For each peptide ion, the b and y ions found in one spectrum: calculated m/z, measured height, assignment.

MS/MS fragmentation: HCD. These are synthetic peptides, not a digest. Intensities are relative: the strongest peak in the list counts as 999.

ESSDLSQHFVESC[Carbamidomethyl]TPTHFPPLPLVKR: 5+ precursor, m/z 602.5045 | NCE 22
```
m/z = 175.119 | relInt = 91 | ion = y1
m/z = 217.082 | relInt = 182 | ion = b2
m/z = 306.713 | relInt = 998 | ion = y5²⁺
m/z = 402.282 | relInt = 55 | ion = y3
m/z = 460.308 | relInt = 193 | ion = y8²⁺
m/z = 467.950 | relInt = 124 | ion = y12³⁺
m/z = 501.633 | relInt = 81 | ion = y13³⁺
m/z = 515.366 | relInt = 91 | ion = y4
m/z = 554.976 | relInt = 143 | ion = y14³⁺
m/z = 583.987 | relInt = 360 | ion = y15³⁺
m/z = 612.419 | relInt = 999 | ion = y5
m/z = 627.001 | relInt = 932 | ion = y16³⁺
m/z = 660.024 | relInt = 220 | ion = y17³⁺
m/z = 697.302 | relInt = 160 | ion = b18³⁺
m/z = 701.422 | relInt = 149 | ion = y12²⁺
m/z = 709.047 | relInt = 107 | ion = y18³⁺
m/z = 754.733 | relInt = 163 | ion = y19³⁺
```

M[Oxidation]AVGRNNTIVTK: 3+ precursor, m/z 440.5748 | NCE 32
```
m/z = 147.113 | relInt = 756 | ion = y1
m/z = 174.118 | relInt = 7 | ion = y3²⁺
m/z = 219.080 | relInt = 206 | ion = b2
m/z = 230.660 | relInt = 7 | ion = y4²⁺
m/z = 248.160 | relInt = 999 | ion = y2
m/z = 318.148 | relInt = 100 | ion = b3
m/z = 347.229 | relInt = 404 | ion = y3
m/z = 380.182 | relInt = 50 | ion = b7²⁺
m/z = 395.227 | relInt = 37 | ion = y7²⁺
m/z = 430.706 | relInt = 72 | ion = b8²⁺
m/z = 460.313 | relInt = 130 | ion = y4
m/z = 473.277 | relInt = 24 | ion = y8²⁺
m/z = 487.248 | relInt = 8 | ion = b9²⁺
m/z = 501.788 | relInt = 664 | ion = y9²⁺
m/z = 531.271 | relInt = 9 | ion = b5
m/z = 536.782 | relInt = 18 | ion = b10²⁺
m/z = 551.322 | relInt = 487 | ion = y10²⁺
m/z = 561.361 | relInt = 46 | ion = y5
m/z = 586.841 | relInt = 261 | ion = y11²⁺
m/z = 675.404 | relInt = 11 | ion = y6
m/z = 759.357 | relInt = 14 | ion = b7
m/z = 789.446 | relInt = 13 | ion = y7
m/z = 860.404 | relInt = 42 | ion = b8
m/z = 973.488 | relInt = 20 | ion = b9
m/z = 1002.569 | relInt = 9 | ion = y9
```

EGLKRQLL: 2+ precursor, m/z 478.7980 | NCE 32
```
m/z = 132.102 | relInt = 297 | ion = y1
m/z = 187.071 | relInt = 296 | ion = b2
m/z = 245.186 | relInt = 167 | ion = y2
m/z = 300.155 | relInt = 46 | ion = b3
m/z = 329.224 | relInt = 311 | ion = y5²⁺
m/z = 356.709 | relInt = 274 | ion = b6²⁺
m/z = 385.766 | relInt = 284 | ion = y6²⁺
m/z = 413.251 | relInt = 943 | ion = b7²⁺
m/z = 414.277 | relInt = 999 | ion = y7²⁺
m/z = 529.346 | relInt = 827 | ion = y4
m/z = 584.352 | relInt = 117 | ion = b5
m/z = 657.441 | relInt = 918 | ion = y5
m/z = 712.410 | relInt = 115 | ion = b6
m/z = 770.525 | relInt = 244 | ion = y6
m/z = 825.494 | relInt = 247 | ion = b7
m/z = 827.546 | relInt = 185 | ion = y7
```

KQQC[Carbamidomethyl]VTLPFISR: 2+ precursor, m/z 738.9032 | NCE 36
```
m/z = 175.119 | relInt = 207 | ion = y1
m/z = 257.161 | relInt = 204 | ion = b2
m/z = 262.151 | relInt = 149 | ion = y2
m/z = 375.235 | relInt = 65 | ion = y3
m/z = 385.219 | relInt = 102 | ion = b3
m/z = 522.303 | relInt = 55 | ion = y4
m/z = 545.250 | relInt = 28 | ion = b4
m/z = 619.356 | relInt = 999 | ion = y5
m/z = 644.318 | relInt = 46 | ion = b5
m/z = 732.440 | relInt = 297 | ion = y6
m/z = 745.366 | relInt = 12 | ion = b6
m/z = 833.488 | relInt = 885 | ion = y7
m/z = 858.450 | relInt = 53 | ion = b7
m/z = 932.556 | relInt = 463 | ion = y8
m/z = 1092.587 | relInt = 729 | ion = y9
m/z = 1102.571 | relInt = 23 | ion = b9
m/z = 1220.646 | relInt = 779 | ion = y10
m/z = 1348.704 | relInt = 200 | ion = y11
```